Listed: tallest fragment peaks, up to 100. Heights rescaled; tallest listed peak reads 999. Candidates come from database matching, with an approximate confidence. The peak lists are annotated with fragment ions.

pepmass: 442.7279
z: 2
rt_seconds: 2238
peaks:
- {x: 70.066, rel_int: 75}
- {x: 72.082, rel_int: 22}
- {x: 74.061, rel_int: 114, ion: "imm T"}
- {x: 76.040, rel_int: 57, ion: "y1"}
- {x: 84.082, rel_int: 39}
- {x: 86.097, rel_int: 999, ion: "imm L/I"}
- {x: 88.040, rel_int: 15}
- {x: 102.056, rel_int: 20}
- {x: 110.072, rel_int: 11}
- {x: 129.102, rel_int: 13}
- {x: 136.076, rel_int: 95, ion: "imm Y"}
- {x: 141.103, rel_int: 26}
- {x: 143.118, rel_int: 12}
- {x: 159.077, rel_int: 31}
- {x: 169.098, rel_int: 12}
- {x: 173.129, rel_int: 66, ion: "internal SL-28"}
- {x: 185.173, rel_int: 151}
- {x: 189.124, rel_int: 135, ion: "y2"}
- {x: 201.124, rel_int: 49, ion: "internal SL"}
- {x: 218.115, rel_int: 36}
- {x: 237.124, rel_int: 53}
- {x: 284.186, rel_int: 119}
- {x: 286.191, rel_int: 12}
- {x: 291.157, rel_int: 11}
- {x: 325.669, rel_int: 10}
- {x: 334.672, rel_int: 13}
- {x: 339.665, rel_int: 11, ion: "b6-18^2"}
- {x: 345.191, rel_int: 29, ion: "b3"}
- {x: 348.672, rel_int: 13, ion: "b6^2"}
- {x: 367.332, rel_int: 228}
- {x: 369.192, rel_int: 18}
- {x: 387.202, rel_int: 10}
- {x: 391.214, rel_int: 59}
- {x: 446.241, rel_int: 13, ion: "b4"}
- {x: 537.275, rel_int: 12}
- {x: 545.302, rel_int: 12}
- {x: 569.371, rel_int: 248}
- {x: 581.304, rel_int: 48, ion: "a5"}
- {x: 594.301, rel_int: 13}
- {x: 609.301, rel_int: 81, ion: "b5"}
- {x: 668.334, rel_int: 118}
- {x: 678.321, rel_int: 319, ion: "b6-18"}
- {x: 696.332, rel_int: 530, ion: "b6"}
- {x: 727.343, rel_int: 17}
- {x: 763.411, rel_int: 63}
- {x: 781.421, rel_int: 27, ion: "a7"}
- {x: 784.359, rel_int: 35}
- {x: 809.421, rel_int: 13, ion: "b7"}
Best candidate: STRTYSLG
Chance of being right: 0.95
PTMs: none
Calculated mass: 883.4399 Da
Precursor error: +1.5 ppm
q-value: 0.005
Organism: Homo sapiens

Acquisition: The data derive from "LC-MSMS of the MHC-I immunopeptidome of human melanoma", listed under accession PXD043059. Organism of origin: Homo sapiens. Protease treatment was omitted before the peptides were measured. Note that the instrument was orbitrap.